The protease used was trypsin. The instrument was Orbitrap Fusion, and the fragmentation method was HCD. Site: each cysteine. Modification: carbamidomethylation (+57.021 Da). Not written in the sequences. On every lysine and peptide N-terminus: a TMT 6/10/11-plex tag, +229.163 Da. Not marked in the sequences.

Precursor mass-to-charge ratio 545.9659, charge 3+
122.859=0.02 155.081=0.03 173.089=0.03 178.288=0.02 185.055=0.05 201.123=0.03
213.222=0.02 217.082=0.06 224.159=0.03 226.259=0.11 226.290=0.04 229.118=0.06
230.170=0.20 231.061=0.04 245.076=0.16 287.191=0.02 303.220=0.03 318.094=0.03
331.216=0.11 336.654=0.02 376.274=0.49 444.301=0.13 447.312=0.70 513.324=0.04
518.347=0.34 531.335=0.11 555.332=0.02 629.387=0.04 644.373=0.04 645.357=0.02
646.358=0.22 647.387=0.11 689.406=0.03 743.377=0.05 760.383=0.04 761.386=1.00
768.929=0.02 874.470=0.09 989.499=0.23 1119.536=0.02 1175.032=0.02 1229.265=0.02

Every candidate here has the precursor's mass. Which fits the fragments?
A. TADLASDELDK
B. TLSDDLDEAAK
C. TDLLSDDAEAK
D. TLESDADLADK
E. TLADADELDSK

The answer is B.

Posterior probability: 99%
What each peak is:
ion	m/z
y1	376.274
y2	447.312
y2(2+)	224.159
y3	518.347
y4	647.387
b1	331.216
b2	444.301
b3	531.335
b4	646.358
b5	761.386
b6	874.470
b7	989.499
y4-H2O	629.387
b3-H2O	513.324
b5-H2O	743.377
a1	303.220
int LS	201.123
int DE-CO	217.082
int DL	229.118
int DD	231.061
int DE	245.076
int SDD	318.094
whole tag	230.170